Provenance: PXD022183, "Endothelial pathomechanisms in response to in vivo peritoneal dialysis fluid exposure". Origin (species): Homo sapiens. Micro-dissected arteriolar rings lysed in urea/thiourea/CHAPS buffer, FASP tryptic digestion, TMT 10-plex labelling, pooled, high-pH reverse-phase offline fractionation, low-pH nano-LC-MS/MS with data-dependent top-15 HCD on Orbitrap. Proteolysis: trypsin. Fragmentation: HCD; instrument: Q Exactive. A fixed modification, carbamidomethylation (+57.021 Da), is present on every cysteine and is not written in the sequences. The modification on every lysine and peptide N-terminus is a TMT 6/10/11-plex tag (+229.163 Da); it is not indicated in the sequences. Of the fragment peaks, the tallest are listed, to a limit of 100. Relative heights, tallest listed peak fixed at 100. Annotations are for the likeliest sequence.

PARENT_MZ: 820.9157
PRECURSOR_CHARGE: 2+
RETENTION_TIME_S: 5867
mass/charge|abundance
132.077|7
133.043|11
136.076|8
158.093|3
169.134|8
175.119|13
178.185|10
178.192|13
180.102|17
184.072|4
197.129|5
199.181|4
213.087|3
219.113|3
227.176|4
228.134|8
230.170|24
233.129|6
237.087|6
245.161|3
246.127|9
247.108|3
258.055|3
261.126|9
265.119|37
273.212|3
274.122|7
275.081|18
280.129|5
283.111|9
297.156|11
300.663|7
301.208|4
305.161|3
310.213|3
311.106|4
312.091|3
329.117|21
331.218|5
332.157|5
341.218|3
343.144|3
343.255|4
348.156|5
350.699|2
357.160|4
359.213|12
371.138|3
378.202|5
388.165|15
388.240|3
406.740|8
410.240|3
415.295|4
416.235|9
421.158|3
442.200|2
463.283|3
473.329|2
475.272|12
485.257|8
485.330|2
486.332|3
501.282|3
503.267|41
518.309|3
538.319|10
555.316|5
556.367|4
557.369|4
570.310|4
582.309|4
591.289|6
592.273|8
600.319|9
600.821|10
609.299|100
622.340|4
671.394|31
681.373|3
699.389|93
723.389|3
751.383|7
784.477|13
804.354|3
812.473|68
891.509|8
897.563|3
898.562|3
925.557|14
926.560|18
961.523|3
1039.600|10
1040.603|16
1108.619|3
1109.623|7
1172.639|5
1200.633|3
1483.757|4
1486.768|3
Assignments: imm C(cam) (133.043) | imm Y (136.076) | whole tag (230.170) | y2-CH4SO (265.119) | internal PVL (310.213) | y2-H2O (311.106) | y2 (329.117) | a1 (331.218) | internal LLN (341.218) | b1 (359.213) | y3-CH4SO (378.202) | internal LNC (388.165) | a2 (388.240) | b2 (416.235) | internal CLM[+15.9949] (421.158) | y3 (442.200) | a3 (475.272) | b3-H2O (485.257) | b3 (503.267) | b4-H2O (582.309) | b4 (600.319) | a5 (671.394) | b5-H2O (681.373) | b5 (699.389) | a6 (784.477) | b6 (812.473) | a7 (897.563) | a7 isotope (898.562) | b7 (925.557) | b8 (1039.600)
Assignment: EGSPVLLNCLM[+15.9949]Y
Chance of being right: 99%
PTMs: oxidation on M11
Chemical formula: C69[13C]4H118N15[15N]O22S2
Theoretical neutral mass: 1639.8153 Da
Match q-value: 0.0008
Organism: Homo sapiens
Neutral mass: 1639.817 Da
Stretches of unproven order: M11-Y12